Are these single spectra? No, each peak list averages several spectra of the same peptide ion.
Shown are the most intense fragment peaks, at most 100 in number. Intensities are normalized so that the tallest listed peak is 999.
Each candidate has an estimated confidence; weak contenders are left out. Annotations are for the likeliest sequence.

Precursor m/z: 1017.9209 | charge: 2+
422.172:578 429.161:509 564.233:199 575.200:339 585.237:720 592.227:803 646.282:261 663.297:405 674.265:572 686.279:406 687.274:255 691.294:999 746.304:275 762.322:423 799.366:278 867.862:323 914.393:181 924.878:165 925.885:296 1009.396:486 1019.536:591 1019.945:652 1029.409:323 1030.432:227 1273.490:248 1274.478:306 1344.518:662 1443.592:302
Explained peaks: 422.172 = y3 +SC[Carbamidomethyl]R, 585.237 = y4 +Y, 686.279 = y5 +T, 799.366 = y6 +L, 914.393 = y7 +D, 1029.409 = y8 +D, 1273.490 = y10 +DE, 1344.518 = y11 +A, 1443.592 = y12 +V, 867.862 = y14(2+) +QY, 924.878 = y15(2+) +N, 429.161 = b4, 592.227 = b5 +Y, 691.294 = b6 +V, 762.322 = b7 +A, 575.200 = b5-17, 674.265 = b6-17, 564.233 = a5, 663.297 = a6, 1009.396 = precursor-17(2+), 687.274 = y5 iso1, 1274.478 = y10 iso1
Best candidate: DANQYVADEDDLTYSC[Carbamidomethyl]R (99%)
Explained intensity: 80%; Bonds covered: 12 of 16; Residues the ladder does not order: D1-A2, D8-E9, S15-R17

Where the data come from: This sample is of Zea mays origin. The peptide ions were fragmented by CID.